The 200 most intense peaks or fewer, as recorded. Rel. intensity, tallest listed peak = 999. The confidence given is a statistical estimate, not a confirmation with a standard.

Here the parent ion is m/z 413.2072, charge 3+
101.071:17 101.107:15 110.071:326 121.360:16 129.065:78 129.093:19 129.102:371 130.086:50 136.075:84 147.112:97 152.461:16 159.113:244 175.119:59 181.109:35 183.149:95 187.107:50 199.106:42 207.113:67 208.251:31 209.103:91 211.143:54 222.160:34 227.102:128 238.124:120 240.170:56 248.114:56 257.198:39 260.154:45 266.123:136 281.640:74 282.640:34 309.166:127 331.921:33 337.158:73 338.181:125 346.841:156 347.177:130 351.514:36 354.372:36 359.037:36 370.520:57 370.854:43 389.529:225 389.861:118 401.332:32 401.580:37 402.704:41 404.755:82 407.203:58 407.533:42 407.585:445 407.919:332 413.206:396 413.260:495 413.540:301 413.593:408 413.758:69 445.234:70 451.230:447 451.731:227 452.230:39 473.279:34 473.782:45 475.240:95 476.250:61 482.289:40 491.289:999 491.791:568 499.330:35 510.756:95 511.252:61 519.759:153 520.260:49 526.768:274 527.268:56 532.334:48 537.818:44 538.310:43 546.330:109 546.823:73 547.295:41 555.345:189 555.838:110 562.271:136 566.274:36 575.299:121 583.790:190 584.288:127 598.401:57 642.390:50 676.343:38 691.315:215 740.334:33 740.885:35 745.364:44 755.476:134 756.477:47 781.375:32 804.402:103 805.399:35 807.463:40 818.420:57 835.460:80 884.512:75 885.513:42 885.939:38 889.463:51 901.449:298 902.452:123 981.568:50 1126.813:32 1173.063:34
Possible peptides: {"AGAHPLESHYR": "99%"}
Error: -0.2 ppm | Share of listed intensity explained: 40% | Bond coverage: 10 of 10
Labelled peaks: 451.230: y(7)++ | 413.206: precursor+++ | 110.071: Imm-H | 413.540: precursor+++ iso1 | 901.449: y(7) | 451.731: y(7)++ iso1 | 389.529: y(10)+++ | 691.315: y(5) | 583.790: y(10)++ | 346.841: y(8)+++ | 519.759: y(8)++ | 266.123: internal GAH | 562.271: y(4) | 347.177: y(8)+++ iso1 | 309.166: a(4) | 584.288: y(10)++ iso1 | 338.181: y(2) | 902.452: y(7) iso1 | 238.124: y(3)++ | 389.861: y(10)+++ iso1 | 804.402: y(6) | 475.240: y(3) | 510.756: y(8)-H2O++ | 136.075: Imm-Y | 129.065: b(2) | 281.640: y(4)++ | 337.158: b(4) | 175.119: y(1) | 407.203: precursor-H2O+++ | 370.520: y(9)+++ | 520.260: y(8)++ iso1 | 745.364: b(8)-H2O | 370.854: y(9)+++ iso1 | 547.295: b(6) | 402.704: y(6)++ | 452.230: y(7)++ iso2 | 676.343: b(7) | 805.399: y(6) iso1 | 101.071: a(2)

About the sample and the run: The sample: run type: standard. The spectra were recorded with HCD fragmentation. No biological sample was used; the peptides were synthesised.